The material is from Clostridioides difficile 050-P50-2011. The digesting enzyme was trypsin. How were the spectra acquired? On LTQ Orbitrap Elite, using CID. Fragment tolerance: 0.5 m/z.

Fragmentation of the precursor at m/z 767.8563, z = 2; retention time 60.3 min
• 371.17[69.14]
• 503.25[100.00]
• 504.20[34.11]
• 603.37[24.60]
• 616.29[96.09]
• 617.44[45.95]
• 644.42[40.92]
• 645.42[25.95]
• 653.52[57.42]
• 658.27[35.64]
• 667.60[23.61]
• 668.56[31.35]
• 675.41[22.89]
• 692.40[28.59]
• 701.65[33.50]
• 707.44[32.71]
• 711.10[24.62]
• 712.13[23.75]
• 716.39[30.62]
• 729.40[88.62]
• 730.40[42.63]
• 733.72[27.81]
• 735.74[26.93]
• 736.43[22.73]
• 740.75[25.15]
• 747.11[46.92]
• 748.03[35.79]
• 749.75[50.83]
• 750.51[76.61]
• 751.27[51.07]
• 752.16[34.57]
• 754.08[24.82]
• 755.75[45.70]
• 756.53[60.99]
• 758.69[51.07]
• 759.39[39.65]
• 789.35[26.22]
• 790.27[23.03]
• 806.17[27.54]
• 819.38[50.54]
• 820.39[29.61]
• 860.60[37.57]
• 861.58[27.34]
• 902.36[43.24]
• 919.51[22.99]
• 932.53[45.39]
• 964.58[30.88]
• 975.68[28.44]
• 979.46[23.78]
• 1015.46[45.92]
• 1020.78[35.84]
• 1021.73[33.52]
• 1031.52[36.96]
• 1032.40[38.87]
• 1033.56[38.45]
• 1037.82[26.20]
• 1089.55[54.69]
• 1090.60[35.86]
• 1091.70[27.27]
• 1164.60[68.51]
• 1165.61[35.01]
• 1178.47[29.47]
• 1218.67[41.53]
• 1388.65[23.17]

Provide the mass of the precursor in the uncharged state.
Applying (m/z − 1.00728) × 2 yields 1533.698 Da.

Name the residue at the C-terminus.
Lysine [K].

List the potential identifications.
DNSENDMLLNEIK
How sure: firm

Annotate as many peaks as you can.
503.25: y4
616.29: y5
729.40: y6
653.52: y11++
1089.55: y9
758.69: prec-H2O++
617.44: y5 M+1
730.40: y6 M+1
1218.67: y10
1032.40: b9
860.60: y7
1090.60: y9 M+1
504.20: y4 M+1
975.68: y8
806.17: b7
1388.65: b12

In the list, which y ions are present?
y4, y5, y6, y7, y8, y9, y10 and y11.

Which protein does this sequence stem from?
SPOR domain-containing protein (KRQ00_003633, A0A9P4DBA7), residues 226 to 238; number of other genes with the same peptide: 8.

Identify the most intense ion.
The identity of the m/z 503.25 peak is y4: the last 4 residues (NEIK), charge 1+.

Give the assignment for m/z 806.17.
m/z 806.17: b7, the first 7 residues (DNSENDM), charge 1+.